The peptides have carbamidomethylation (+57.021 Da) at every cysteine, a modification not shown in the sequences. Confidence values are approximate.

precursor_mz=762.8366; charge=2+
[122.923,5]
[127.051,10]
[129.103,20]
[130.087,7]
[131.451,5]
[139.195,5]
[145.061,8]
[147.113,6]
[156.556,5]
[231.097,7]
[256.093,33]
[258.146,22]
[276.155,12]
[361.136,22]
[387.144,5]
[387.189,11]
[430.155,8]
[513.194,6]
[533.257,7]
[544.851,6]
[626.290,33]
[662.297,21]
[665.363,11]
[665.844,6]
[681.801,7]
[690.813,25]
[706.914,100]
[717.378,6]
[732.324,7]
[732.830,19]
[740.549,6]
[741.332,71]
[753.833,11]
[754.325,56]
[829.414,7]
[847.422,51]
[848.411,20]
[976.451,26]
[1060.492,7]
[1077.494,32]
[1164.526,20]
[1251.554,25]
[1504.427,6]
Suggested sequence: [Carbamyl]-TESSTEGKEQEEK (prob. 0.99)
Formula: C59H97N17O30 | Calculated mass: 1523.6587 Da | Error: -0.1 ppm | Matched intensity: 62% | Organism: Homo sapiens
What each peak is:
y1: 147.113
y2: 276.155
y4: 533.257
y5: 662.297
y7: 847.422
y8: 976.451
y9: 1077.494
y10: 1164.526
y11: 1251.554
y11²⁺: 626.290
y12²⁺: 690.813
b1: 145.061
b3: 361.136
y1-H2O: 129.103
y1-NH3: 130.087
y2-H2O: 258.146
y3-H2O: 387.189
y7-H2O: 829.414
y9-NH3: 1060.492
y12-H2O²⁺: 681.801
b2-H2O: 256.093
b4-H2O: 430.155
p-H2O²⁺: 753.833
p-NH3²⁺: 754.325
int TE: 231.097

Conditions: Sampled organism(s): Homo sapiens. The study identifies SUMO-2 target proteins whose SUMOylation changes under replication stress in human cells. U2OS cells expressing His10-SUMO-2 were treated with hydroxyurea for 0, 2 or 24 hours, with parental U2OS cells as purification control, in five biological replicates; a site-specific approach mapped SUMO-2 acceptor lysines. Sample conditions: strain: U2OS; treatment: untreated; time: 0 h; extract: His10-SUMO-2 conjugate purification (denaturing). Digested with trypsin. Which fragmentation method? HCD.